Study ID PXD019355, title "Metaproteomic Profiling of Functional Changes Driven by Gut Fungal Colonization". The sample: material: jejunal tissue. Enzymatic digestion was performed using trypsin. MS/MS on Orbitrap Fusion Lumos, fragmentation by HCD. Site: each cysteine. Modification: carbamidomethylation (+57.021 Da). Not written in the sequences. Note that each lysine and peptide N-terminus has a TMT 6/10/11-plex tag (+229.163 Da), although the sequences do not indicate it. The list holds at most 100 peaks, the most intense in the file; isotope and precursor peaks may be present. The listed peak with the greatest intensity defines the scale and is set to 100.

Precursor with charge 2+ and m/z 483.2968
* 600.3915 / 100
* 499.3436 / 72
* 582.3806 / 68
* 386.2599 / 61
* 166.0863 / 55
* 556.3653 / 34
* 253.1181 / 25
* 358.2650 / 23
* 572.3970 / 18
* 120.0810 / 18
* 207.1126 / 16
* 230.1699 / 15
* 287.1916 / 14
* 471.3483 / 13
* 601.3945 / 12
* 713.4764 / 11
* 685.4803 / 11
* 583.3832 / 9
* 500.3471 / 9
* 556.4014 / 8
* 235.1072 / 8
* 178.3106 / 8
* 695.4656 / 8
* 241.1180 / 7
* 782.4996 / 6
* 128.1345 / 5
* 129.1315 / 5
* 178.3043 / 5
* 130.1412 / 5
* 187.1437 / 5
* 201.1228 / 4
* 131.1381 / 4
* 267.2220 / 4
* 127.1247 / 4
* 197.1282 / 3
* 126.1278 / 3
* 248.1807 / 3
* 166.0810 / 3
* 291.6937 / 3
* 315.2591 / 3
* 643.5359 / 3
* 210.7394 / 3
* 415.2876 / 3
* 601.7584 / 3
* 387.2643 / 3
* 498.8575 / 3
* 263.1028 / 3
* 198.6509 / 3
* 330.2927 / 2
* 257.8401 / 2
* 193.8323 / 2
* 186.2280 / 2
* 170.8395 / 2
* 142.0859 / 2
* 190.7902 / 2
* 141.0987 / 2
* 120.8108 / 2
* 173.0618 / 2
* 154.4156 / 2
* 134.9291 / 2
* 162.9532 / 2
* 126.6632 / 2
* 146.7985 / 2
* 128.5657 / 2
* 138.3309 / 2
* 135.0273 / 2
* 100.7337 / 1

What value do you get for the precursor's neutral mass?
Applying (m/z − 1.00728) × 2 yields 964.579 Da.

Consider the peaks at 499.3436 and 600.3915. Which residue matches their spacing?
The step is 101.0479; threonine (T) has residue mass 101.0477 and matches it.

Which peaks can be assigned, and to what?
y1 (166.0863) | y2 (253.1181) | b1 (287.1916) | b2 (386.2599) | b3 (499.3436) | b4 (600.3915) | b5 (713.4764) | y2-H2O (235.1072) | b4-H2O (582.3806) | b5-H2O (695.4656) | b6-H2O (782.4996) | a2 (358.2650) | a3 (471.3483) | a4 (572.3970) | a5 (685.4803) | LS internal (201.1228) | imm F (120.0810) | intact tag (230.1699) | reporter (126.1278) | reporter (127.1247) | reporter (128.1345) | reporter (129.1315) | reporter (130.1412) | reporter (131.1381) | b2 iso1 (387.2643) | b3 iso1 (500.3471) | b4-H2O iso1 (583.3832) | b4 iso1 (601.3945)

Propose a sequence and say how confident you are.
GVLTLSF (confidence 0.99)